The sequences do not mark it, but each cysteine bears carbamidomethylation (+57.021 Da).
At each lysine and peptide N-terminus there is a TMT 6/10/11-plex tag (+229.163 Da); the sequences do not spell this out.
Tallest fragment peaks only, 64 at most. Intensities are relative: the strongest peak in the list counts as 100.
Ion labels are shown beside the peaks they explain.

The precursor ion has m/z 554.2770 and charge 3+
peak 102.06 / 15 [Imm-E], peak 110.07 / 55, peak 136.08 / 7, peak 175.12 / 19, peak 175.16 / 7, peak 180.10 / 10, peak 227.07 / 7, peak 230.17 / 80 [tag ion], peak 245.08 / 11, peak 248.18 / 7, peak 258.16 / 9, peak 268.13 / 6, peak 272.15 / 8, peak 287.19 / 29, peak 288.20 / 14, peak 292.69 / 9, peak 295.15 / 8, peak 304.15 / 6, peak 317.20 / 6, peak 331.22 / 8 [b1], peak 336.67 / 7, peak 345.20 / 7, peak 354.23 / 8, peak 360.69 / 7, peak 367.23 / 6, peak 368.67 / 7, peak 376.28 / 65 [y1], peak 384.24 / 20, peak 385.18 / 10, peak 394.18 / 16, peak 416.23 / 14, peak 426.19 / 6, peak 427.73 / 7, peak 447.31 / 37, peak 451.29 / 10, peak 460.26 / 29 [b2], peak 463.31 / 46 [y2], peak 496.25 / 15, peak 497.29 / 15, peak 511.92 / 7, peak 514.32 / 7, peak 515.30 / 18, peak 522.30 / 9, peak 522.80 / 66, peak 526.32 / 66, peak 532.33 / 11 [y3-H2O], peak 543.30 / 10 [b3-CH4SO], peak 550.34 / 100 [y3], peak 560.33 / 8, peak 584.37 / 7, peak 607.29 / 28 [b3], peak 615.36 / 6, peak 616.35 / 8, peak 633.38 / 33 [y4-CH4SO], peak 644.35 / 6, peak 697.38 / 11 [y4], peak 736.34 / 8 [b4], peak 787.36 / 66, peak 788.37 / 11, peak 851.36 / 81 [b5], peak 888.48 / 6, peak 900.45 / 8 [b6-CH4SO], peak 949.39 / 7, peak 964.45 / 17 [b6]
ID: TEM[+15.9949]EDLM[+15.9949]SSK (prob. 99%)
Modified residues: oxidation on M3 and oxidation on M7
Chemical formula: C62[13C]8H119N13[15N]2O26S2
Monoisotopic mass: 1659.8101 Da
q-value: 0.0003
From protein: Myosin-9 (MYH9, P14105)
Precursor neutral mass: 1659.809 Da
Order not fixed by the main ion series: none

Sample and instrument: This one is from Gallus gallus. The sample: strain: specific-pathogen-free chicken; material: bursa of Fabricius; fraction: 5. Cleavage enzyme: trypsin. Acquisition: HCD on Q Exactive Plus.